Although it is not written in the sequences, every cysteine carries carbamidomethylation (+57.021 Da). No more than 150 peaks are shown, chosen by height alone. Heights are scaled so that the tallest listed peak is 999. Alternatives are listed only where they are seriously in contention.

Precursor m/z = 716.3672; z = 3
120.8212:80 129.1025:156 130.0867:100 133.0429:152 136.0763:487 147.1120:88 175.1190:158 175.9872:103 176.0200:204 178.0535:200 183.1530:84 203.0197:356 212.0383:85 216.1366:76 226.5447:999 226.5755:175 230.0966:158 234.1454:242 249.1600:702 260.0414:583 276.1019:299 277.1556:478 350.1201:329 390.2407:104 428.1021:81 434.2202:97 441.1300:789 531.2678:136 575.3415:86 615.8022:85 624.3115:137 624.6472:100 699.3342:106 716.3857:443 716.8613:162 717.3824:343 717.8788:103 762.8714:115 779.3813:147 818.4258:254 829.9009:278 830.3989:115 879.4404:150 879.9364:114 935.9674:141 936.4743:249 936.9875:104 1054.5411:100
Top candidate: YILVTHGHGDHVGDAVELSK
Posterior probability: 99%
Other possibilities: none close
Monoisotopic mass: 2146.0807 Da
Matched intensity: 38%
Cleavages seen: 10 of 19
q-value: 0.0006
Protein match: UPF0173 metal-dependent hydrolase CBS1_01450 (CBS1_01450, A0ABX5QQ28)
Cleavage: one end was not made by the enzyme
Residues the ladder does not order: Y1-I2, H6-D10, G13-A15, V16-L18
Marked peaks: 129.1025 y1-H2O | 130.0867 y1-NH3 | 136.0763 imm. Y | 147.1120 y1 | 216.1366 y2-H2O | 234.1454 y2 | 249.1600 a2 | 277.1556 b2 | 390.2407 b3 | 575.3415 y5 | 615.8022 b11^2 | 779.3813 y15^2 | 818.4258 y8 | 829.9009 y16^2 | 830.3989 y16^2 13C | 879.4404 y17^2 | 879.9364 y17^2 13C | 935.9674 y18^2 | 936.4743 y18^2 13C | 1054.5411 y10

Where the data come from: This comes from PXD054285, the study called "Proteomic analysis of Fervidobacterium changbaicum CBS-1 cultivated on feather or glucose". Sample organism: Fervidobacterium changbaicum. Bead-beating protein extraction, short SDS-PAGE migration, single band excision, cysteine alkylation, trypsin digestion; Exploris 480 data-dependent acquisition, label-free spectral counting. Experimental condition: strain: CBS-1; genome: CP026721. Proteolysis was carried out with trypsin. Acquisition instrument: Orbitrap Exploris 480.